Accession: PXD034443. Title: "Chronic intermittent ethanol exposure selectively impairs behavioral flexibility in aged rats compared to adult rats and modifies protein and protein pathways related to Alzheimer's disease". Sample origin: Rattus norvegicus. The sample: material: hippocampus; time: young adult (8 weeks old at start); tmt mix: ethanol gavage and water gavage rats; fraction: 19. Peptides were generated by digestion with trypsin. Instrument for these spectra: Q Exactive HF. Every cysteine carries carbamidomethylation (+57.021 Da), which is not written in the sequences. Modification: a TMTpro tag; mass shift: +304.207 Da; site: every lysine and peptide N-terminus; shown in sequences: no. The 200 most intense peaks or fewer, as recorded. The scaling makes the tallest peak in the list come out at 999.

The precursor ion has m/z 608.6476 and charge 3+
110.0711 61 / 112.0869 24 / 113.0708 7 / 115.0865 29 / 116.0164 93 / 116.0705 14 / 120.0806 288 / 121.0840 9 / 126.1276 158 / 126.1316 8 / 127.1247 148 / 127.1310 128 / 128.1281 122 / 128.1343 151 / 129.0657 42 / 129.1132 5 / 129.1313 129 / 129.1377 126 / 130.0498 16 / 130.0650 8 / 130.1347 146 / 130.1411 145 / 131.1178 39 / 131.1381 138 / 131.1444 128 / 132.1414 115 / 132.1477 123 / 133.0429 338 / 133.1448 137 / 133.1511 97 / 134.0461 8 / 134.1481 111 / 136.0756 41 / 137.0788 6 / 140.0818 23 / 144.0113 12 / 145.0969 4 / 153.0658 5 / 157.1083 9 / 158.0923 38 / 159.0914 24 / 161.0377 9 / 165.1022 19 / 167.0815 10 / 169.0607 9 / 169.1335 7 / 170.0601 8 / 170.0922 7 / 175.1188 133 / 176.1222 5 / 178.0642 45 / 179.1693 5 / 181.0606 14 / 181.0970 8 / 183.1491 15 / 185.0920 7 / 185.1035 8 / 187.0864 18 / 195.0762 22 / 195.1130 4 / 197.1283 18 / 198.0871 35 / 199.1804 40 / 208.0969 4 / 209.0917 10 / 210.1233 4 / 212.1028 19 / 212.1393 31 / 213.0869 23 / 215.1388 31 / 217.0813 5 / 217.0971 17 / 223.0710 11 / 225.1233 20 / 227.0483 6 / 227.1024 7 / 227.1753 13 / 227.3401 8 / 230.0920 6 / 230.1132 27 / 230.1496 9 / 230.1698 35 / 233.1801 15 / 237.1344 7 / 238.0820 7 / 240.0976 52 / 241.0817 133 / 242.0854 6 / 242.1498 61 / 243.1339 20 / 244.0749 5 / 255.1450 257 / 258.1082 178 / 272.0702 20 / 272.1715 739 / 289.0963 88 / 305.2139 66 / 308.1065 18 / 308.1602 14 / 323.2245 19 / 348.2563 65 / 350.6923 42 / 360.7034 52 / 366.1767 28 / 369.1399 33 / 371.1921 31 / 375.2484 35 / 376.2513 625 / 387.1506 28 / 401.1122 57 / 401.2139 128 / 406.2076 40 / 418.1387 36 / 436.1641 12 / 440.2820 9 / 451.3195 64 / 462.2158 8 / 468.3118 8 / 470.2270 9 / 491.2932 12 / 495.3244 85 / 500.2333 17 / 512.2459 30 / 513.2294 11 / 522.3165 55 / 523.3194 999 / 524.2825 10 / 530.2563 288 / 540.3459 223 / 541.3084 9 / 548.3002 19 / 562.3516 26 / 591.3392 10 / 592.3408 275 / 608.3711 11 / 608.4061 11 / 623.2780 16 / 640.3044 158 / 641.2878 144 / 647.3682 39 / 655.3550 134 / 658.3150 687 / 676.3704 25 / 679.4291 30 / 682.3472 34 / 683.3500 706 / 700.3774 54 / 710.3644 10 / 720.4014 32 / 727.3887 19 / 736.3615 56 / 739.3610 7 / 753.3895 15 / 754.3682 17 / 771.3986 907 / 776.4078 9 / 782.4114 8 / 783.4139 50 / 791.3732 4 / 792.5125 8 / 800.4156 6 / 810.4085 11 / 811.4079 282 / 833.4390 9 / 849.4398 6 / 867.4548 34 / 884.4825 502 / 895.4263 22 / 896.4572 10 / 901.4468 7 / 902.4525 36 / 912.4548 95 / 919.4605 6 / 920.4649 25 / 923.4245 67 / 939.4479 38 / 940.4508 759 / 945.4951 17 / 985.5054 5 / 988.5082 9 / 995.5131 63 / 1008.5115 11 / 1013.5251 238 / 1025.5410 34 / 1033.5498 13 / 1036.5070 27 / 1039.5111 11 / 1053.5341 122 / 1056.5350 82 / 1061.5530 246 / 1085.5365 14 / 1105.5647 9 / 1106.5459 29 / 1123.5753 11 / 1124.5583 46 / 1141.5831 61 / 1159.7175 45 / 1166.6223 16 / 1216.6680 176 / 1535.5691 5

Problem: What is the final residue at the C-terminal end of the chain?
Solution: Arginine (R).

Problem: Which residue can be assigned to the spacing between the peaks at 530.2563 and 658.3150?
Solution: That is a gap of 128.0587, so it matches glutamine (Q) (residue mass 128.0586).

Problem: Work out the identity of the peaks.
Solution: 175.1188: y1 +R, 272.1715: y2 +P, 401.2139: y3 +E, 530.2563: y4 +E, 658.3150: y5 +Q, 771.3986: y6 +L, 884.4825: y7 +L, 1013.5251: y8 +E, 1141.5831: y9 +Q, 376.2513: b1 +A, 523.3194: b2 +F, 683.3500: b3 +C, 811.4079: b4 +Q, 940.4508: b5 +E, 1053.5341: b6 +L, 1166.6223: b7 +L, 157.1083: y1-H2O, 158.0923: y1-NH3, 255.1450: y2-NH3, 512.2459: y4-H2O, 513.2294: y4-NH3, 640.3044: y5-H2O, 641.2878: y5-NH3, 753.3895: y6-H2O, 754.3682: y6-NH3, 867.4548: y7-NH3, 995.5131: y8-H2O, 1123.5753: y9-H2O, 1124.5583: y9-NH3, 923.4245: b5-NH3, 1036.5070: b6-NH3, 348.2563: a1, 495.3244: a2, 655.3550: a3, 783.4139: a4, 912.4548: a5, 1025.5410: a6, 199.1804: internal LL-CO, 209.0917: internal EP-H2O, 215.1388: internal EL-CO, 225.1233: internal EL-H2O, 227.1024: internal EP, 227.1753: internal LL, 230.1132: internal QE-CO, 240.0976: internal QE-H2O, 242.1498: internal LQ, 243.1339: internal EL, 258.1082: internal QE, 289.0963: internal CQ, 308.1065: internal FC, 369.1399: internal QEE-H2O, 371.1921: internal QEL, 387.1506: internal QEE, 418.1387: internal CQE, 436.1641: internal FCQ, 500.2333: internal LQEE, 112.0869: immonium R-NH3, 120.0806: immonium F, 129.1132: immonium R, 133.0429: immonium C(cam), 305.2139: intact tag, 126.1276: reporter, 126.1316: reporter, 127.1247: reporter, 127.1310: reporter, 128.1281: reporter, 128.1343: reporter, 129.1313: reporter, 129.1377: reporter, 130.1347: reporter, 130.1411: reporter, 131.1381: reporter, 131.1444: reporter, 132.1414: reporter, 132.1477: reporter, 133.1448: reporter, 133.1511: reporter, 134.1481: reporter, 121.0840: immonium F isotope, 134.0461: immonium C(cam) isotope, 176.1222: y1 isotope

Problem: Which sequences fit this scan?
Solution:
1. AFCQELLQEEPR, 0.99

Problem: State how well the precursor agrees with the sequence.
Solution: A theoretical m/z of 608.6476 puts the error at +0.1 ppm.

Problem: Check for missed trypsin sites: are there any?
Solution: It has none.

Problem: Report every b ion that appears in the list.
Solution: b1, b2, b3, b4, b5, b6 and b7.